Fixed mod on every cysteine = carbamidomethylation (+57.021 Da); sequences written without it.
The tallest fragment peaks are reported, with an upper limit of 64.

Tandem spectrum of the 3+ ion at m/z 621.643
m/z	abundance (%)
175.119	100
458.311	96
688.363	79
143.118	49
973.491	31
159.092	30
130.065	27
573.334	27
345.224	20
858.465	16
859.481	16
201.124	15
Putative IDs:
  WSSTSDLIDGIDDLAVR [0.90]
Mods: none
Intensity explained: 79%
Measured neutral mass: 1861.907 Da
Order not fixed by the main ion series: W1-I8, G10-I11, A15-V16
Peak assignments:
| m/z | ion |
|---|---|
| 175.119 | y_1 +R |
| 345.224 | y_3 +AV |
| 458.311 | y_4 +L |
| 573.334 | y_5 +D |
| 688.363 | y_6 +D |
| 858.465 | y_8 +GI |
| 973.491 | y_9 +D |
| 159.092 | immonium W |

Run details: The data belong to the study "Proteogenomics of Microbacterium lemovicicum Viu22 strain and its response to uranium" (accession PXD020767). Source species: Microbacterium sp. LEw-1055. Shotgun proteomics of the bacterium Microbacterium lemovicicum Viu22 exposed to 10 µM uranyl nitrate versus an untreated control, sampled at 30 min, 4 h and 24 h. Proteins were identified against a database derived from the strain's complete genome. The sample: strain: Viu22. The digesting enzyme was trypsin. MS used: Q Exactive HF.